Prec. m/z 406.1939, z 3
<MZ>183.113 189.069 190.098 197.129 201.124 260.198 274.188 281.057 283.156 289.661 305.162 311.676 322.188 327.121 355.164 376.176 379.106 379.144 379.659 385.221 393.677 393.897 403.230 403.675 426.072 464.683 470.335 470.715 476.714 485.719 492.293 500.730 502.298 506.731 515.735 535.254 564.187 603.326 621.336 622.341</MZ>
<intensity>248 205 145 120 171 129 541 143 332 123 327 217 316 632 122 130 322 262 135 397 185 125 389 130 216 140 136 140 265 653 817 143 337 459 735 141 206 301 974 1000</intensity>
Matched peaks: nothing assigned
Shortlist: no confident match

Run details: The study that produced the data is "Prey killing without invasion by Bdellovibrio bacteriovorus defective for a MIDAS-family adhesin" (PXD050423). The sample: organism: Escherichia coli prey with Bdellovibrio bacteriovorus predator; strain: B. bacteriovorus HD100 Δbd0875 on E. coli S17-1; material: empty bdelloplasts enriched by Percoll gradient; genotype: predator deletion of bd0875 (MIDAS adhesin). Peptides were generated by digestion with trypsin. Acquisition: HCD on Q Exactive.